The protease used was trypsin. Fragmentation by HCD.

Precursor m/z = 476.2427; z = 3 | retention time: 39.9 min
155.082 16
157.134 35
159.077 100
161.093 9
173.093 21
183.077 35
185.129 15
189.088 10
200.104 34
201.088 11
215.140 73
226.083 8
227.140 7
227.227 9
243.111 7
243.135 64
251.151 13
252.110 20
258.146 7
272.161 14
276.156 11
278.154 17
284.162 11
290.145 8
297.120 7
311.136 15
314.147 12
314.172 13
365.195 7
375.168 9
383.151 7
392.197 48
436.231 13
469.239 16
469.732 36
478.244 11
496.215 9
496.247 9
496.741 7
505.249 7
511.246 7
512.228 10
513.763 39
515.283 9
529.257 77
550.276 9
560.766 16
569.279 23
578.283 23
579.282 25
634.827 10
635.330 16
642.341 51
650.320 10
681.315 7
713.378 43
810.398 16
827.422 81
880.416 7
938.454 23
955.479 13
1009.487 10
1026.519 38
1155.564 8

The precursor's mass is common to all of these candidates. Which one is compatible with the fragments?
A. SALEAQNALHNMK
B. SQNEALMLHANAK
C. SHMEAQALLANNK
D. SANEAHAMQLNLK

The peptide is SALEAQNALHNMK (A). The number of matched b and y ions is 15 for A, 0 for B, 0 for C and 2 for D.

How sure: 99%
Annotated peaks:
  157.134 internal AL-28
  159.077 b2
  173.093 internal EA-28
  183.077 internal EA-18
  185.129 internal AL
  200.104 internal AQ
  201.088 internal EA
  215.140 internal LE-28
  243.111 internal QN
  243.135 internal LE
  251.151 internal LH
  252.110 internal HN
  272.161 b3
  278.154 y2
  314.147 internal AQN
  314.172 internal ALE
  365.195 internal LHN
  375.168 y3-17
  383.151 internal HNM
  392.197 y3
  436.231 internal NALH
  469.732 y8-17^2
  478.244 y8^2
  505.249 y9-17^2
  511.246 y4-18
  512.228 y4-17
  513.763 y9^2
  529.257 y4
  569.279 y10-18^2
  578.283 y10^2
  634.827 y11^2
  642.341 y5
  713.378 y6
  810.398 y7-17
  827.422 y7
  938.454 y8-17
  955.479 y8
  1009.487 y9-17
  1026.519 y9
  1155.564 y10